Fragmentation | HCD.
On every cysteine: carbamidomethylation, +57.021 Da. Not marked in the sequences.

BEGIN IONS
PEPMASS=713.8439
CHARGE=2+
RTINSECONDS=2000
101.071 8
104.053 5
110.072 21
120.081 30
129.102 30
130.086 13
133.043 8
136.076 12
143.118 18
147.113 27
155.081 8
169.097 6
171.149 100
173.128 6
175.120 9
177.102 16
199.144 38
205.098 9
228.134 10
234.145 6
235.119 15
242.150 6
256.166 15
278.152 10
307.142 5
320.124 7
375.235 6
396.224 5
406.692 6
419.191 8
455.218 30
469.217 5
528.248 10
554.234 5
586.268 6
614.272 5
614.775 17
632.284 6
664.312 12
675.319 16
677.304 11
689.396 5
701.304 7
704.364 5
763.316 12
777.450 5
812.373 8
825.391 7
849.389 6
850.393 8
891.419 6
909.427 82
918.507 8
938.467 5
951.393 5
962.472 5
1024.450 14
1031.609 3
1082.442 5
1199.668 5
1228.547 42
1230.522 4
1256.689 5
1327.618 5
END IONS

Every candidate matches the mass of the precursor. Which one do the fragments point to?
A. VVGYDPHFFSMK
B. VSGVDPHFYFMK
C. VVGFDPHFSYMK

C, sequence VVGFDPHFSYMK.

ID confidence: 0.99
Matched peaks:
- y1, 147.113
- y2, 278.152
- y4, 528.248
- y5, 675.319
- y6, 812.373
- y6²⁺, 406.692
- y7, 909.427
- y7²⁺, 455.218
- y8, 1024.450
- y9²⁺, 586.268
- y10, 1228.547
- y10²⁺, 614.775
- y11, 1327.618
- y11²⁺, 664.312
- b2, 199.144
- b3, 256.166
- y1-H2O, 129.102
- y1-NH3, 130.086
- y7-H2O, 891.419
- a2, 171.149
- int. GF-CO, 177.102
- int. GF, 205.098
- int. PH, 235.119
- int. GFD, 320.124
- int. VGFD, 419.191
- int. PHFS, 469.217
- int. PHFSY, 632.284
- immonium M, 104.053
- immonium H, 110.072
- immonium F, 120.081
- immonium Y, 136.076